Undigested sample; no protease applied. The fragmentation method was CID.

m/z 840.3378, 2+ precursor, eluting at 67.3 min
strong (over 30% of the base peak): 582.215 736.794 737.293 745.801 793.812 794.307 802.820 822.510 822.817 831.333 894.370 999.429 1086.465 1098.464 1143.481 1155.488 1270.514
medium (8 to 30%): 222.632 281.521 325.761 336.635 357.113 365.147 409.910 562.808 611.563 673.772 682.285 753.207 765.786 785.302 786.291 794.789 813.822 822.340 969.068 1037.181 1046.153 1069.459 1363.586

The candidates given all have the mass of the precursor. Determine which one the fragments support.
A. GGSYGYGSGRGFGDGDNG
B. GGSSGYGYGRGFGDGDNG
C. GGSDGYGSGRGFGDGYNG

C, which is GGSDGYGSGRGFGDGYNG.

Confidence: almost certain, 99%
Marked peaks:
internal GYGS 365.147
y6 582.215
y14-17(2+) 673.772
y14(2+) 682.285
b16-18(2+) 736.794
b16-17(2+) 737.293
b16(2+) 745.801
b17-18(2+) 793.812
b17-17(2+) 794.307
b17(2+) 802.820
prec-18(2+) 831.333
b10 894.370
y10 999.429
y11 1086.465
b12 1098.464
y12 1143.481
b13 1155.488
b14 1270.514
y14 1363.586